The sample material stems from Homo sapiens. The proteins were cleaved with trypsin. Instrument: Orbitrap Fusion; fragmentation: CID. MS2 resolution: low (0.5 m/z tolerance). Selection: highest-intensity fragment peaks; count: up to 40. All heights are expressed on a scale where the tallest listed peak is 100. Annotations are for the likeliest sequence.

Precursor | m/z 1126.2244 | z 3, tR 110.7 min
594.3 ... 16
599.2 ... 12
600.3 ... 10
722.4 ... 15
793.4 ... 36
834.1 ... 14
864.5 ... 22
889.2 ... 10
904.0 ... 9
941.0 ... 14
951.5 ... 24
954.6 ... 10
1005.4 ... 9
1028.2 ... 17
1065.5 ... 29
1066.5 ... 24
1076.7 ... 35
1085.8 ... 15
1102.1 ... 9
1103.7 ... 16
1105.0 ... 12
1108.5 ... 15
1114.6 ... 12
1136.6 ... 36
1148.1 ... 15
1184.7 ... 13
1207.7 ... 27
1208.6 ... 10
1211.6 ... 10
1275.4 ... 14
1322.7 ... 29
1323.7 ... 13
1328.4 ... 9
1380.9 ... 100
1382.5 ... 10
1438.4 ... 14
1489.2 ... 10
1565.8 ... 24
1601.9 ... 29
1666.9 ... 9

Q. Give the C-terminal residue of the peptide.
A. R (arginine).

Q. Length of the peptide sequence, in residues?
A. 29 residues.

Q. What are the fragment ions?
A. {"594.3": "y4", "722.4": "y5", "793.4": "y6", "864.5": "y7", "951.5": "y8", "1065.5": "y9", "1136.6": "y10", "1207.7": "y11", "1322.7": "y12", "1565.8": "y15", "904.0": "y17²⁺", "1211.6": "y20²⁺", "1380.9": "y23²⁺", "1438.4": "y24²⁺", "1489.2": "y25²⁺", "1028.2": "b17²⁺", "1085.8": "b18²⁺", "1328.4": "b24²⁺", "1601.9": "b28²⁺", "599.2": "b6-H2O", "1666.9": "b13-NH3", "941.0": "b15-H2O²⁺", "1076.7": "b18-H2O²⁺", "1066.5": "y9 iso1", "1208.6": "y11 iso1", "1323.7": "y12 iso1"}

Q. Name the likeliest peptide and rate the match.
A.
  QSGQTDPLQK(+229.16)EELQSGVDAANSAAQQYQR: 0.99

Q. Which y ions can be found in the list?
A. y4, y5, y6, y7, y8, y9, y10, y11, y12, y15, y17, y20, y23, y24 and y25.

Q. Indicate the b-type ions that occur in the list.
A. b17, b18, b24 and b28.